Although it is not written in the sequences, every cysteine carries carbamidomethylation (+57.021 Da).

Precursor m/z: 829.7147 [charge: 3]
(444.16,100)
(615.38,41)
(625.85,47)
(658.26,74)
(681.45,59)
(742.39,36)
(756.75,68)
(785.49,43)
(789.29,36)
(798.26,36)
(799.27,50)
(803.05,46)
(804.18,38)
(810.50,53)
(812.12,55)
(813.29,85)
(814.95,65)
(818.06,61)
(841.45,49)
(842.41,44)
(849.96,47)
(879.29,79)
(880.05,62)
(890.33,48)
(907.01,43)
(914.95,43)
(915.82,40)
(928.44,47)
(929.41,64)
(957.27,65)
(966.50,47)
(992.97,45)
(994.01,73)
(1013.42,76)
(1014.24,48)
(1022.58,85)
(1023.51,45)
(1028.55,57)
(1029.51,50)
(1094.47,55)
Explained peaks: {"y4": 444.16, "y6 +TL": 658.26, "y7 +M": 789.29, "y8 +T": 890.33, "y13^2+": 756.75, "y15^2+ +LM": 879.29, "y16^2+ +V": 928.44, "y17^2+ +E": 992.97, "y18^2+ +A": 1028.55, "b14^2+": 799.27, "b15^2+ +T": 849.96, "b18^2+ +MTL": 1022.58}
Top hit: GNEMAEVLMDFPQLTMTLPDGR with a sodium ion in place of a proton (+21.982 Da); the site is not settled 40%
Measured neutral mass: 2486.122 Da

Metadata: Digest: trypsin. The fragments were produced by CID. Fragment m/z values are accurate only to about 0.5.